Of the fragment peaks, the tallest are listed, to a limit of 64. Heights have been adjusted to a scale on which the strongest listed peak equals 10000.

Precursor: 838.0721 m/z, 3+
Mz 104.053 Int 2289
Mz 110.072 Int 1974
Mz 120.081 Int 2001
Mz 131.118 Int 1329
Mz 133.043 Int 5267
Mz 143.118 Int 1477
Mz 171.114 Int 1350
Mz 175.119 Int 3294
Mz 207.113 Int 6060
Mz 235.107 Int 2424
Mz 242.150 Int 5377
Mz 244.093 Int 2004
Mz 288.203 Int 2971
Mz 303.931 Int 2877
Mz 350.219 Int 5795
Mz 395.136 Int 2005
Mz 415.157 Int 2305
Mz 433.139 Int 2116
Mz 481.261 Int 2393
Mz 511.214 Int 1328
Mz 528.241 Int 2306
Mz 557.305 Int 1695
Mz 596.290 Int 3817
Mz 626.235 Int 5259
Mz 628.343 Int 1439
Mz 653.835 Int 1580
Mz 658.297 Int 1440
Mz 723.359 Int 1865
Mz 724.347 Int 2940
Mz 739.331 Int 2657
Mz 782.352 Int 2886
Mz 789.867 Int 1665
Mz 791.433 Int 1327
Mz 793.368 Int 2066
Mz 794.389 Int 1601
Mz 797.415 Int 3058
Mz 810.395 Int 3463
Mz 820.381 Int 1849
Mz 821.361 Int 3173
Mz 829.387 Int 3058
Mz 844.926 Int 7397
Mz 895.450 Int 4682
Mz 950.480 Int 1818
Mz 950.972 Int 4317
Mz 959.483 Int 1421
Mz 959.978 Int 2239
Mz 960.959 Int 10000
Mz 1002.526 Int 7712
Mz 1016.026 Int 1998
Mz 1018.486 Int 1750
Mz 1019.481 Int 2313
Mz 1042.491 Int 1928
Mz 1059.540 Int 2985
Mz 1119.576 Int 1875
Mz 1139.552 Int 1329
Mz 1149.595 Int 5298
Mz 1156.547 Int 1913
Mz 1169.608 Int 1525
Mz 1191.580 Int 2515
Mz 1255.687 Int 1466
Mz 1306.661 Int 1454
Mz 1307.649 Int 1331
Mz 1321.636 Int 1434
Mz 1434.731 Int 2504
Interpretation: SFC(cam)SLQTPEGVHC(cam)LVGSTLTYR
P(correct): 90%
Modified residues: carbamidomethylation on C3 and carbamidomethylation on C13; Bond coverage: 10 of 21; From protein: Arylamine N-acetyltransferase 2 (Nat2, P50295); Organism: Mus musculus
Ion assignments: immonium H at 110.072; immonium F at 120.081; immonium C(cam) at 133.043; y1 at 175.119; a2 at 207.113; b2 at 235.107; b3 at 395.136; y11++ at 653.835; y6-NH3 at 723.359; y7 at 797.415; y15++ at 844.926; y16++ at 895.450; y17-H2O++ at 950.480; y17-NH3++ at 950.972; y17++ at 959.483; y17++ isotope at 959.978; y18++ at 1016.026; y19++ at 1059.540; y20++ at 1139.552; y10 at 1169.608; y11 at 1306.661

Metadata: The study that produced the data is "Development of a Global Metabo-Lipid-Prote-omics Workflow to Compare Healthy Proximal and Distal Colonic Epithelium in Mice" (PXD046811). Species: Mus musculus. Sample conditions: genotype: wild type; health: healthy. Digestion was done with trypsin. The peptide ions were fragmented by HCD; the mass spectrometer was Q Exactive HF-X.